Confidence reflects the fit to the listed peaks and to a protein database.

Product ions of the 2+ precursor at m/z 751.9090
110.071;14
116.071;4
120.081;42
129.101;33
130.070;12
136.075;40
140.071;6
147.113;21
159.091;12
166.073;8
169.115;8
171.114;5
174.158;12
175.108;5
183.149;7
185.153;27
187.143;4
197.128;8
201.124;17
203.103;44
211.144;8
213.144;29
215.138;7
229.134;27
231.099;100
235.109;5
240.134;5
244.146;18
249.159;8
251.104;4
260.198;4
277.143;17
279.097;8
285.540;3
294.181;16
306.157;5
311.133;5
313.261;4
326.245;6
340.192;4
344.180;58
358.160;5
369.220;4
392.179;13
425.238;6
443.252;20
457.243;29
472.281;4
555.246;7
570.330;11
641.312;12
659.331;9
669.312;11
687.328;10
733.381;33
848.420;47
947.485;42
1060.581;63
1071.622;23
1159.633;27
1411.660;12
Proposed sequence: TELVLVN[+0.9840]YIYFK
Match confidence: 0.99
Mods: deamidation on N7
Mass error: -2.3 ppm
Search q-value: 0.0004
Ions assigned:
F immonium: 120.081
y1-H2O: 129.101
Y immonium: 136.075
y1: 147.113
a2: 203.103
b2: 231.099
int. N[+0.9840]Y-CO: 251.104
int. N[+0.9840]Y: 279.097
y2: 294.181
int. LVL: 326.245
b3: 344.180
int. N[+0.9840]YI: 392.179
b4-H2O: 425.238
b4: 443.252
y3: 457.243
int. N[+0.9840]YIY: 555.246
y4: 570.330
y5: 733.381
y6: 848.420
y7: 947.485
y8: 1060.581
y9: 1159.633

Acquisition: Enzyme used for proteolysis: trypsin.